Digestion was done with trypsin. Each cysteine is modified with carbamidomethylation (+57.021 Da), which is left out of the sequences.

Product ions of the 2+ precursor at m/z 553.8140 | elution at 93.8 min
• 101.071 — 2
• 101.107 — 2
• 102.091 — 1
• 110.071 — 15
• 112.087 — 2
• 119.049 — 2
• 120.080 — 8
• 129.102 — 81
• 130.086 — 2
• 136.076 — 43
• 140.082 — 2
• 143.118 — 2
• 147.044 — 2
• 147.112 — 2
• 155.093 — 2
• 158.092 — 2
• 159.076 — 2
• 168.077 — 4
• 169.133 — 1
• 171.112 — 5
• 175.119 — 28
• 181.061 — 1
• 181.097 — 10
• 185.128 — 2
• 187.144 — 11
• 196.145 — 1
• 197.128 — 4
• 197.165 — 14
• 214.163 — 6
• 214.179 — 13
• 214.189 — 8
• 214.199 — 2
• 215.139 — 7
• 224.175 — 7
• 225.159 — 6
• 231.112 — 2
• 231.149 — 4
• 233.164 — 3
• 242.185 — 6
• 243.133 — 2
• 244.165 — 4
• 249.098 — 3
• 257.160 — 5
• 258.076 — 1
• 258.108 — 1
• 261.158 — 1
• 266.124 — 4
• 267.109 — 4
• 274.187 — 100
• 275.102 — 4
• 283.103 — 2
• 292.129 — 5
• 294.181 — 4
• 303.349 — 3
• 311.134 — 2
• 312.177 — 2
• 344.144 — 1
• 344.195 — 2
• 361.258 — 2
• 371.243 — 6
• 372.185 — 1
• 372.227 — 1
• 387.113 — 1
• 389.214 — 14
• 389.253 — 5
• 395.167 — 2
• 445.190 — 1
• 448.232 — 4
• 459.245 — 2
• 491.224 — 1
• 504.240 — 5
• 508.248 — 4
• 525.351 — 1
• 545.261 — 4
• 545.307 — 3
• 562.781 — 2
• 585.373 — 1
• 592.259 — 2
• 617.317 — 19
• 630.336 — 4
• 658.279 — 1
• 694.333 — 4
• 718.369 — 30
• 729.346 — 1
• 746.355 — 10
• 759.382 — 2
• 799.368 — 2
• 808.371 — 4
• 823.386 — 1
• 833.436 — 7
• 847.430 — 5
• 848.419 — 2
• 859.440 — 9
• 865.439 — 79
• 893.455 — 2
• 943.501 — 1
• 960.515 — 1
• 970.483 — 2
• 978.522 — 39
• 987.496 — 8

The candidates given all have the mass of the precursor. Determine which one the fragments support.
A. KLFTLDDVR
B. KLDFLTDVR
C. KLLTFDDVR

KLFTLDDVR, candidate A. A count of matched b and y ions gives 11 for A, 7 for B and 8 for C.

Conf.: 99%
Labelled peaks:
- y1 +R, 175.119
- y2 +V, 274.187
- y3 +D, 389.214
- y4 +D, 504.240
- y5 +L, 617.317
- y6 +T, 718.369
- y7 +F, 865.439
- y8 +L, 978.522
- b2 +KL, 242.185
- b3 +F, 389.253
- b7, 833.436
- y1-NH3, 158.092
- y2-NH3, 257.160
- y3-NH3, 372.185
- y7-H2O, 847.430
- y7-NH3, 848.419
- y8-H2O, 960.515
- b2-H2O, 224.175
- b2-NH3, 225.159
- b3-H2O, 371.243
- b3-NH3, 372.227
- b5-H2O, 585.373
- a1, 101.107
- a2, 214.189
- a3, 361.258
- internal-TL-CO, 187.144
- internal-TL-H2O, 197.128
- internal-TL, 215.139
- internal-LF-CO, 233.164
- internal-LF, 261.158
- internal-LDD, 344.144
- internal-TLDD, 445.190
- imm(R-NH3), 112.087
- imm(F), 120.080